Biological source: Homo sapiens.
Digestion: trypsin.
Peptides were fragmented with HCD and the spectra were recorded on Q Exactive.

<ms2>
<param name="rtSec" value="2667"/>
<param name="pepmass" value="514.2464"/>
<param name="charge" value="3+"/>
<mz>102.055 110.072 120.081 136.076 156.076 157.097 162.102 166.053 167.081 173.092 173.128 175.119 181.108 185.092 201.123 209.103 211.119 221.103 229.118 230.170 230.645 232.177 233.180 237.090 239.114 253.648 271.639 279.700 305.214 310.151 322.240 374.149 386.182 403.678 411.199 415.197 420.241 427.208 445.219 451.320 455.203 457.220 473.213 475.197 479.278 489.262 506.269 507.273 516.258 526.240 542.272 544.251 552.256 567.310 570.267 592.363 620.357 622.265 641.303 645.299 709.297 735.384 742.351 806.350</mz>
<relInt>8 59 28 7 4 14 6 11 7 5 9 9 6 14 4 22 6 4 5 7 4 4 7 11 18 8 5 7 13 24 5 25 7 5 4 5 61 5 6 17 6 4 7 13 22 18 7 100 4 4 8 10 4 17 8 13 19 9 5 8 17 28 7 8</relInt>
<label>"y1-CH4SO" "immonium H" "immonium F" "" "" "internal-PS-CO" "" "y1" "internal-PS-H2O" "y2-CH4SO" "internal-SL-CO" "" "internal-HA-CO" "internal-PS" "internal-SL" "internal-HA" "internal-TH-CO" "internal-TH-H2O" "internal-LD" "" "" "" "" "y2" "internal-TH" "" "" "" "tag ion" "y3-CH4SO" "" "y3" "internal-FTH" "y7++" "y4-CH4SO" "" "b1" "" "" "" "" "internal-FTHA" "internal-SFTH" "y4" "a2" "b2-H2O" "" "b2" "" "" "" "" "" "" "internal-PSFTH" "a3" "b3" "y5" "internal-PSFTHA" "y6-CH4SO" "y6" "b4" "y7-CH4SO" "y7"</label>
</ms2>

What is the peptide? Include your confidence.
  (+304.21)-DSLDPSFTHAM(+15.99) [99%]

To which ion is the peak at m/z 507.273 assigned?
m/z: 507.273 | Ion: b2 | Description: the first 2 residues (DS), charge 1+